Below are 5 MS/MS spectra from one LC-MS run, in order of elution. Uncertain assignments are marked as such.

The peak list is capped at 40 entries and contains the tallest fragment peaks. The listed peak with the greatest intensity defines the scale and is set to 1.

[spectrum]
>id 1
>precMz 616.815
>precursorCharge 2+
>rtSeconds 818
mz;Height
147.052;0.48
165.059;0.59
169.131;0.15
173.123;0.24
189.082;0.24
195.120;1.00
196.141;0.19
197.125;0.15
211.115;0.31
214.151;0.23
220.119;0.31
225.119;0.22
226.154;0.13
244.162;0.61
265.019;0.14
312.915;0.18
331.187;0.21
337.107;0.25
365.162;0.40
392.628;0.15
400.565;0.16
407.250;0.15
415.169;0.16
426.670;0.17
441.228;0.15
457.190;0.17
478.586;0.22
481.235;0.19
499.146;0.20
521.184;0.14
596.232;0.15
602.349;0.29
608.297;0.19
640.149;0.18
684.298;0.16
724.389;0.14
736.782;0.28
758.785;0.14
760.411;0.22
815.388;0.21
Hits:
  QLGC[+71.0371]GTALSSPK: 90%
Fragment ions:
  244.162 y2
  602.349 y6
  214.151 a2
  225.119 b2-NH3
  760.411 y8
  331.187 y3
  815.388 b8
  608.297 p-NH3 2+
  684.298 b7-H2O
  226.154 y2-H2O

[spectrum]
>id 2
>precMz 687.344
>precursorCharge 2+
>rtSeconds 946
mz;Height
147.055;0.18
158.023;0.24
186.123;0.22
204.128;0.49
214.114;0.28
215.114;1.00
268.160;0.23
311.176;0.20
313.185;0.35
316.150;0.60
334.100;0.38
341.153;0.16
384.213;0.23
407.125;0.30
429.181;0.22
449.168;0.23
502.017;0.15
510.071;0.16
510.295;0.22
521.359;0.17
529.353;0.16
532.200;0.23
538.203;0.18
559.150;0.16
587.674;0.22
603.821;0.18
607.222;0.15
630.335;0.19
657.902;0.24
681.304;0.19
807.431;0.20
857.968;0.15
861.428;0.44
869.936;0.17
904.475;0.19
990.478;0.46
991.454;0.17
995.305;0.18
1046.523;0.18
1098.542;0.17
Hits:
  VNVAEC[+71.0371]GAEALAR: 90%
Fragment ions:
  990.478 y9
  861.428 y8
  313.185 b3
  214.114 b2
  384.213 b4
  186.123 a2
  630.335 y6

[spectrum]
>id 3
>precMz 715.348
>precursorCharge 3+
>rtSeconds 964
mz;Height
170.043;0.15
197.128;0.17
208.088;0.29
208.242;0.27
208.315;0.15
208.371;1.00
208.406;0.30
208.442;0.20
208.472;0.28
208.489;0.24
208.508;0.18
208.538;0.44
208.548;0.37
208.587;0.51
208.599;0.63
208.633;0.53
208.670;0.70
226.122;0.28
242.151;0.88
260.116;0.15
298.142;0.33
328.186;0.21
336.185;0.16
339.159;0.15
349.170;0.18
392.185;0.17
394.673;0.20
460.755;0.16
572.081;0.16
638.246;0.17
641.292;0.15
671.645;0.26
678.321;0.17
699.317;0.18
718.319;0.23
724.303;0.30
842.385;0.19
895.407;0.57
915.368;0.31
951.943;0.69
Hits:
  LQLNNLRAEDTGTYYC[+71.0371]AK: 60%
  another sequence or form: 40%
Fragment ions:
  242.151 b2
  951.943 y16 2+
  895.407 y15 2+
  718.319 y5
  638.246 y11-NH3 2+
  392.185 y3

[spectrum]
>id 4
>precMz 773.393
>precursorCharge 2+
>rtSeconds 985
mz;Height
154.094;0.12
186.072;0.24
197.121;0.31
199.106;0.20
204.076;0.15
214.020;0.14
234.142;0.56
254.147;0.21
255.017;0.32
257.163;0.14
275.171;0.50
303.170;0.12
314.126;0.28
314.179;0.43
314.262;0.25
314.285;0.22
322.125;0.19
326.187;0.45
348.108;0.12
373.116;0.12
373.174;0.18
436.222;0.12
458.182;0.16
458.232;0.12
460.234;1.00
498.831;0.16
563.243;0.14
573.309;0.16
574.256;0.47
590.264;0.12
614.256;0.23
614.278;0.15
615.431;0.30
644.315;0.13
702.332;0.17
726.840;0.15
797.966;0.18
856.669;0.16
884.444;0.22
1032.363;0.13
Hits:
  QLGC[+71.0371]GTALSALPESK: 90%
Fragment ions:
  460.234 y4
  234.142 y2
  614.256 b6-NH3
  884.444 b9-H2O
  702.332 b7
  573.309 y5
  644.315 y13-NH3 2+

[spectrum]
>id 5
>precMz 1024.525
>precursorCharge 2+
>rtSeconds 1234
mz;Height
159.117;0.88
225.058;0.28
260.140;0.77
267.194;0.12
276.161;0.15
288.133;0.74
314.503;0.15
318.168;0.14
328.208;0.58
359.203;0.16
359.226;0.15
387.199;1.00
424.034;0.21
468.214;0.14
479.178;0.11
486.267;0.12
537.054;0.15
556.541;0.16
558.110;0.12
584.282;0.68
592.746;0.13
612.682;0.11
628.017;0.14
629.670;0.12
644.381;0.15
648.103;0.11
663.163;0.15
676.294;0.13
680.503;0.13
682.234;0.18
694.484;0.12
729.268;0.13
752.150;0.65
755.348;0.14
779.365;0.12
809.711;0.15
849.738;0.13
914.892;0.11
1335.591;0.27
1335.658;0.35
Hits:
  C[+71.0371]LVVNLPSDSSLSVTWTR: 90%
Fragment ions:
  387.199 b3
  260.140 a2
  288.133 b2
  359.203 a3
  276.161 y2
  486.267 b4

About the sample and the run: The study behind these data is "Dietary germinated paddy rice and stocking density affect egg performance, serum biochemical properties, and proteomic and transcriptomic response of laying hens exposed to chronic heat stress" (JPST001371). Laying hens under chronic cyclic heat stress were raised at low or high stocking density and fed diets with 0, 74 or 148 g/kg germinated paddy rice in a 2 × 3 factorial design. Serum was sampled at 0, 7 and 14 weeks and analysed by shotgun proteomics to find proteins responding to density and diet. Sample details: organism: Gallus gallus; strain: Hy-line Brown; material: serum; heat stress: chronic cyclic 27-35 °C; method: nanoLC-MS/MS Q-TOF positive mode. The peptides come from proteins digested with trypsin.